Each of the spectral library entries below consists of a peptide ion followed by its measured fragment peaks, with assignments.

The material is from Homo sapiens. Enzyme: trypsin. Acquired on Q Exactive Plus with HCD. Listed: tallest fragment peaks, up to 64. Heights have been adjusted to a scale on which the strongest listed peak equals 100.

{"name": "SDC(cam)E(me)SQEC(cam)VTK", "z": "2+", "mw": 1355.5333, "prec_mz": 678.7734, "mz": [101.071, 102.055, 110.072, 116.071, 120.081, 129.102, 130.086, 133.043, 133.060, 136.076, 147.113, 157.061, 173.128, 175.071, 175.119, 185.092, 203.066, 213.086, 216.098, 220.093, 248.160, 268.165, 272.087, 276.068, 276.101, 287.134, 304.096, 322.187, 335.101, 336.193, 348.120, 351.203, 363.097, 366.130, 369.213, 384.188, 401.214, 411.223, 415.145, 434.205, 450.272, 456.206, 495.753, 507.260, 577.746, 618.299, 634.331, 636.297, 646.814, 655.318, 655.826, 660.366, 661.333, 669.349, 669.847, 747.328, 764.357, 833.387, 851.393, 890.434, 891.435, 989.491, 994.452, 1154.475], "i": [6, 3, 8, 14, 5, 41, 7, 48, 4, 38, 28, 9, 5, 10, 28, 19, 15, 9, 7, 5, 25, 8, 11, 4, 13, 10, 7, 12, 6, 3, 12, 11, 23, 6, 8, 5, 100, 10, 9, 9, 10, 5, 5, 14, 7, 3, 5, 12, 7, 9, 26, 14, 26, 9, 9, 8, 10, 8, 54, 14, 22, 6, 23, 8], "label": ["immonium Q", "immonium E", "", "", "", "y1-18", "y1-17", "immonium C(cam)", "", "", "y1", "", "", "a2", "", "", "b2", "", "", "", "y2", "", "", "", "", "", "", "", "a3", "", "", "", "b3", "", "", "", "", "", "", "", "", "", "", "y4", "y9^2+", "", "", "y5", "", "", "", "", "", "", "", "y6-17", "y6", "y7-18", "y7", "", "", "", "y8", "y9"]}
Estimated confidence: 90%

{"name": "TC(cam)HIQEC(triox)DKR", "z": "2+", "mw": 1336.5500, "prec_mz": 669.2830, "mz": [101.071, 110.072, 119.082, 129.102, 130.086, 133.043, 136.076, 145.097, 147.113, 175.119, 204.134, 216.134, 223.155, 227.048, 229.117, 234.091, 251.150, 258.144, 262.086, 290.124, 301.154, 303.214, 308.135, 315.167, 333.177, 361.023, 389.112, 399.144, 418.241, 484.233, 491.199, 512.228, 538.743, 543.259, 554.753, 569.233, 578.263, 605.246, 611.764, 612.268, 618.759, 628.292, 633.330, 640.293, 642.374, 651.334, 659.809, 660.301, 660.780, 680.263, 698.273, 707.305, 769.324, 808.322, 809.307, 821.319, 826.331, 835.369, 939.416, 949.437, 1057.469, 1076.465, 1094.450, 1095.454], "i": [13, 32, 64, 74, 9, 5, 5, 10, 16, 95, 22, 5, 12, 16, 17, 17, 15, 10, 27, 5, 16, 100, 13, 5, 5, 5, 6, 58, 20, 6, 5, 23, 38, 9, 13, 26, 6, 18, 10, 16, 5, 11, 33, 13, 5, 32, 12, 20, 5, 8, 14, 11, 12, 13, 25, 5, 20, 14, 15, 11, 37, 15, 6, 12], "label": ["immonium Q", "immonium H", "", "", "", "immonium C(cam)", "", "", "", "y1", "", "", "HI-28 internal", "", "", "a2", "HI internal", "", "b2", "", "", "y2", "", "", "", "", "", "b3", "y3", "a4", "", "b4", "y8^2+", "", "", "y4", "", "", "", "", "y9^2+", "", "", "b5", "", "", "", "", "", "y5-18", "y5", "", "b6", "y6-18", "y6-17", "", "y6", "", "y7", "", "", "y8", "", ""]}
Estimated confidence: 90%